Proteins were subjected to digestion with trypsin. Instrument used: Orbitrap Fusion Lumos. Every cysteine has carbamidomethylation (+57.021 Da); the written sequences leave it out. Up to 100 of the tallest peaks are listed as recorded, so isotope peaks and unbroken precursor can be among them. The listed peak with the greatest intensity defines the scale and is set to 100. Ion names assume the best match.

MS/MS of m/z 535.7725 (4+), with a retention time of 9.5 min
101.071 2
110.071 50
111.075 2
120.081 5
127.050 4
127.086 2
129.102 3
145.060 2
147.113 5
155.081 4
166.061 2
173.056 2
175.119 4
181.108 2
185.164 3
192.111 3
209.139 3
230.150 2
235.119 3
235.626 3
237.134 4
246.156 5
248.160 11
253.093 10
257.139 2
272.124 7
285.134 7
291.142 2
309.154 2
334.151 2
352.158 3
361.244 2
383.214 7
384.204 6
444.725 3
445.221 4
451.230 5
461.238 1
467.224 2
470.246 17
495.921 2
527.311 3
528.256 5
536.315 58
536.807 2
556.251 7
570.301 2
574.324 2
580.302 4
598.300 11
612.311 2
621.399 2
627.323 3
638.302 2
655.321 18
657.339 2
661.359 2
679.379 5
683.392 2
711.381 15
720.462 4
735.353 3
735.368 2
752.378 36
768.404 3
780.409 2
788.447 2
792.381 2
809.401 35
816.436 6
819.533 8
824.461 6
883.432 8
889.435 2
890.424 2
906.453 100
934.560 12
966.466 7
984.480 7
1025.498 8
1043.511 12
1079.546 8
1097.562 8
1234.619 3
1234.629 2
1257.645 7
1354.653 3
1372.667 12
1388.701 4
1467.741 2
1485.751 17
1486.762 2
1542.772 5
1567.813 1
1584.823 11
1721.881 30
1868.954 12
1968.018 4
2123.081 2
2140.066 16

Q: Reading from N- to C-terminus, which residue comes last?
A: Residue: arginine (R).

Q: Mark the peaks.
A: y9 906.453, H immonium 110.071, y7 752.378, y8 809.401, y16 1721.881, b6 655.321, b14 1485.751, y4 470.246, parent 2140.066, y13 1372.667, y17 1868.954, y10 1043.511, y15 1584.823, y5 598.300, b10-H2O 1079.546, b10 1097.562, y10-H2O 1025.498, b8 883.432, y12 1257.645, int. FH 285.134, b9 984.480, b9-H2O 966.466, b5 556.251, b3 272.124, y3 383.214, int. VFH 384.204, y2 246.156, a5 528.256, b15 1542.772, F immonium 120.081, y1 175.119, b13 1388.701, y18 1968.018, int. PG 155.081, y9-NH3 2+ 445.221, int. HV 237.134, a6 627.323, int. HV-CO 209.139, y7-NH3 735.353, b11 1234.619, y3 2+ 192.111, b7 768.404, y9-H2O 2+ 444.725, y4 2+ 235.626, int. HP 235.119, y13-H2O 1354.653, b14-H2O 1467.741, b14 3+ 495.921, int. PG-CO 127.086, int. DTLH 467.224, y8-NH3 792.381, int. PGPG 309.154, b2 173.056, H immonium isotope 111.075, y9-NH3 889.435, b12-H2O 2+ 657.339, Q immonium 101.071, y5-NH3 2+ 291.142, y6-NH3 638.302, int. FH-CO 257.139, b14 isotope 1486.762, a2 145.060

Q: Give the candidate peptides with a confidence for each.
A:
1. GDVFHVLDTLHPGPGQSHAR: confident

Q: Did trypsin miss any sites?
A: Zero.